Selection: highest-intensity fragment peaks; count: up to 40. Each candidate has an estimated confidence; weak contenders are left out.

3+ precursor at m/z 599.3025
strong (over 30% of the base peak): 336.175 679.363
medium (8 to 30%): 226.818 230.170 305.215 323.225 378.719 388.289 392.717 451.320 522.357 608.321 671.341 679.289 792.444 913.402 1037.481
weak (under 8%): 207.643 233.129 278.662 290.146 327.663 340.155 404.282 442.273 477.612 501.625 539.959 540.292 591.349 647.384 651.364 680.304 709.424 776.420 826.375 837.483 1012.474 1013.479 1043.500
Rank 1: [TMTpro]-HNDLVSFPYEDR
How sure: high, 99%
Molecular formula: C74[13C]7H119N19[15N]2O25
Precursor error: -0.3 ppm
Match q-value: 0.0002
Measured neutral mass: 1794.886 Da
Assignments:
290.146  y2
340.155  y5++
826.375  y6
913.402  y7
1012.474  y8
442.273  b1
278.662  b2++
671.341  b3
336.175  b3++
392.717  b4++
327.663  b3-NH3++
305.215  whole tag
1013.479  y8 iso1

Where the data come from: This sample is of Bdellovibrio bacteriovorus HD100 origin. The sample: strain: HD100 and K-12 MG1655; material: cell pellet; genotype: wild type; medium: Ca/HEPES buffer. Peptides were generated by digestion with trypsin. Recorded on Orbitrap Fusion Lumos.